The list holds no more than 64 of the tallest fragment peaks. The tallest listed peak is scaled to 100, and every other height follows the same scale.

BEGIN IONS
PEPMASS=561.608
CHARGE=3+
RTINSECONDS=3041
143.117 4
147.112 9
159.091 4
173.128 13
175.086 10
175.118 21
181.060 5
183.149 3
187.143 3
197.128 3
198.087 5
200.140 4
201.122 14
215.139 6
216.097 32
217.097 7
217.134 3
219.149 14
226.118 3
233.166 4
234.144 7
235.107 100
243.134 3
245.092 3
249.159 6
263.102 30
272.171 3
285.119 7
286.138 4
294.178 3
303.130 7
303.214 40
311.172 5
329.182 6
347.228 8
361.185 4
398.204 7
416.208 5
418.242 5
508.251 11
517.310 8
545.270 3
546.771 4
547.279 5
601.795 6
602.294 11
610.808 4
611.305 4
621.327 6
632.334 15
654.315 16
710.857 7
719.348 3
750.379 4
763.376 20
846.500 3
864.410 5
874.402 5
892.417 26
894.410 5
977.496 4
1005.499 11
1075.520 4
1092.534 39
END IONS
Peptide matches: {"DFLSQSLEMDVDKR": "99%"}
Modifications: none; Calculated mass: 1681.7981 Da; Matched intensity: 74%; Bonds covered: 12 of 13; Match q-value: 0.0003; Observed mass: 1681.802 Da; Order taken from the database: D1-F2
Peak labels: a2 at 235.107, y2 at 303.214, y9 at 1092.534, int. SQ at 216.097, b2 at 263.102, y7 at 892.417, y1 at 175.118, y6 at 763.376, y11++ at 654.315, y5 at 632.334, int. LS at 201.122, int. LS-CO at 173.128, y8 at 1005.499, y10-NH3++ at 602.294, y4 at 517.310, int. SQS-H2O at 285.119, int. SQS at 303.130, y12++ at 710.857, int. LSQ at 329.182, y10-H2O++ at 601.795, int. LE-CO at 215.139, y3 at 418.242, int. LSQ-H2O at 311.172, y7-H2O at 874.402, int. SQ-H2O at 198.087, y10++ isotope at 611.305, y9++ at 546.771, y9-NH3 at 1075.520, y10++ at 610.808, int. LE at 243.134, b2-H2O at 245.092

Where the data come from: Sample conditions: organism: Dichocoenia stokesii; material: coral nubbin (tissue with skeleton). Proteolysis was carried out with trypsin. Recorded on Orbitrap Fusion Lumos.